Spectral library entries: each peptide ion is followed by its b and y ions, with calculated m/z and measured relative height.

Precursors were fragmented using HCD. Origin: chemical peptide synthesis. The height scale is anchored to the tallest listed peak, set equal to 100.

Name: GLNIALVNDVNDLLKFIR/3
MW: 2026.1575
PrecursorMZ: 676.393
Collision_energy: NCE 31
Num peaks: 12
171.113 4 b2
175.119 11 y1
285.156 15 b3
435.271 4 y3
469.277 4 b5
673.875 10 y11^2
676.450 100 y5
723.409 13 y12^2
779.951 12 y13^2
815.470 23 y14^2
872.012 5 y15^2
1018.604 4 y8

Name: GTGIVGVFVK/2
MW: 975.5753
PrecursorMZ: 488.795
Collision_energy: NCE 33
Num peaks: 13
147.113 20 y1
159.076 16 b2
216.098 5 b3
246.181 19 y2
324.708 6 y6^2
329.182 8 b4
381.250 2 y7^2
393.250 28 y3
492.318 8 y4
549.340 79 y5
648.408 100 y6
761.492 10 y7
818.513 45 y8

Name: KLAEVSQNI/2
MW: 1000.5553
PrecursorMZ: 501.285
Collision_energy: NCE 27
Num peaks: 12
132.102 57 y1
242.186 24 b2
246.145 30 y2
313.223 10 b3
314.687 5 b6^2
374.203 3 y3
378.716 3 b7^2
461.235 10 y4
541.334 100 b5
628.366 26 b6
756.425 44 b7
870.468 27 b8